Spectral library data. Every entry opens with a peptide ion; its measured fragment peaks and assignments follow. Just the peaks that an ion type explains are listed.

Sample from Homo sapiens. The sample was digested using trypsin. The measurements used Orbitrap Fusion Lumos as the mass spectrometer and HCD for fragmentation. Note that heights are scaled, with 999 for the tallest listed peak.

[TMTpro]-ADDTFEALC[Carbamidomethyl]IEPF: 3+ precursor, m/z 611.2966
120.081	748	Imm-F
166.086	90	y(1)
246.127	238	internal LC[Carbamidomethyl]-28
263.139	999	y(2)
274.122	212	internal LC[Carbamidomethyl]
277.118	150	internal FE
345.159	88	internal ALC[Carbamidomethyl]
348.156	35	internal FEA
376.252	73	b(1)
403.165	115	internal C[Carbamidomethyl]IE
474.201	37	internal EALC[Carbamidomethyl]
491.279	91	b(2)
606.306	333	b(3)
679.359	46	a(4)
689.343	297	b(4)-18
707.354	765	b(4)
826.427	60	a(5)
836.411	38	b(5)-18
854.421	297	b(5)
983.464	255	b(6)
1036.489	36	b(7)-18
1054.501	338	b(7)
1167.584	104	b(8)
Match confidence: confident, 99%

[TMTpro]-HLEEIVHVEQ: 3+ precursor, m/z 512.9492
110.071	898	Imm-H
147.076	221	y(1)
209.139	100	internal VH-28
221.640	281	b(1)^2
237.134	178	internal VH
258.108	248	y(2)-18
278.182	90	b(2)^2
305.214	69	whole tag
342.704	224	b(3)^2
350.218	53	internal IVH
366.177	57	internal HVE
372.176	60	internal LEE
407.225	999	b(4)^2
414.279	183	a(1)
442.274	880	b(1)
454.762	51	b(5)-18^2
463.767	699	b(5)^2
479.261	90	internal EIVH
555.357	86	b(2)
581.831	152	b(7)^2
684.400	70	b(3)
707.372	91	y(6)-17
813.443	240	b(4)
853.441	63	y(7)
926.527	282	b(5)
1025.595	501	b(6)
Match confidence: confident, 99%